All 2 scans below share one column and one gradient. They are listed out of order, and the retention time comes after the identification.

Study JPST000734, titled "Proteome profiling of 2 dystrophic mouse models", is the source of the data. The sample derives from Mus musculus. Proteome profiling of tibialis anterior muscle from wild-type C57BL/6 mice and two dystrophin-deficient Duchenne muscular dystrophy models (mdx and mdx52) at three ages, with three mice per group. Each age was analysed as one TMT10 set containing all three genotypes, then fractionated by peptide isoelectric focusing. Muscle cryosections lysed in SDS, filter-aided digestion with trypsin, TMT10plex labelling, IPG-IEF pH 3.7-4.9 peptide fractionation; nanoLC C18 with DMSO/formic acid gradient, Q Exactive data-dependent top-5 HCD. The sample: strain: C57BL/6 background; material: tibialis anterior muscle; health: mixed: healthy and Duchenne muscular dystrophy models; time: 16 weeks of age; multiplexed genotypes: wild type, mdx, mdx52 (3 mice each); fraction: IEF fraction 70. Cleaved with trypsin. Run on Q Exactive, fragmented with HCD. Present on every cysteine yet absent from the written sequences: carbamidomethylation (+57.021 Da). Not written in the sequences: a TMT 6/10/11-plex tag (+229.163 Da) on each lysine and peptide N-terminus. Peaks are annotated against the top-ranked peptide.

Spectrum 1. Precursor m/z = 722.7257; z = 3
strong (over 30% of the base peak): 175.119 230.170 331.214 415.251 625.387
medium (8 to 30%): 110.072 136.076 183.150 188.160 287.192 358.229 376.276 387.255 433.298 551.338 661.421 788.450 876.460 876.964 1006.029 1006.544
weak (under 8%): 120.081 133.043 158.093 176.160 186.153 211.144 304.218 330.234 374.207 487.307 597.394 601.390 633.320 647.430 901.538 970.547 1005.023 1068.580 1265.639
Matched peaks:
- 175.119: y1
- 661.421: y3
- 331.214: y3++
- 1265.639: y8
- 633.320: y8++
- 876.460: y12++
- 287.192: b1
- 415.251: b2
- 625.387: b4
- 788.450: b5
- 901.538: b6
- 158.093: y1-NH3
- 387.255: a2
- 597.394: a4
- 183.150: internal PL-CO
- 211.144: internal PL
- 374.207: internal PLY
- 487.307: internal KE
- 133.043: immonium C(cam)
- 136.076: immonium Y
- 230.170: cleaved tag
- 876.964: y12++ M+1
Matches:
#1 GQPLYLSCELN[Deamidated]KER | high
Eluted at 41.4 min

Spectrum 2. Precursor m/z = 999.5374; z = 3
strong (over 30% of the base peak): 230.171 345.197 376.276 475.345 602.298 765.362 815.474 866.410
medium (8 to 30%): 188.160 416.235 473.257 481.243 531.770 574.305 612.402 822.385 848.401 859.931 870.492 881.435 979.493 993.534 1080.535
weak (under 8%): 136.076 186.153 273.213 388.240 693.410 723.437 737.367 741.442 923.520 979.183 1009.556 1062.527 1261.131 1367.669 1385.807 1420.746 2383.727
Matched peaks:
- 376.276: y1
- 475.345: y2
- 612.402: y3
- 741.442: y4
- 870.492: y5
- 1385.807: y8
- 693.410: y8++
- 815.474: y10++
- 923.520: y12++
- 1009.556: y14++
- 345.197: b1
- 416.235: b2
- 473.257: b3
- 602.298: b4
- 765.362: b5
- 866.410: b6
- 979.493: b7
- 1080.535: b8
- 1367.669: b11
- 723.437: y4-H2O
- 848.401: b6-H2O
- 1062.527: b8-H2O
- 388.240: a2
- 574.305: a4
- 737.367: a5
- 993.534: parent-H2O+++
- 136.076: immonium Y
- 230.171: cleaved tag
Matches:
#1 DAGEYTITATN[Deamidated]PFGTKEEHVK | fairly high
#2 DAGEYTITATNPFGTKEEHVK with an M+1 precursor | very low
Eluted at 41.7 min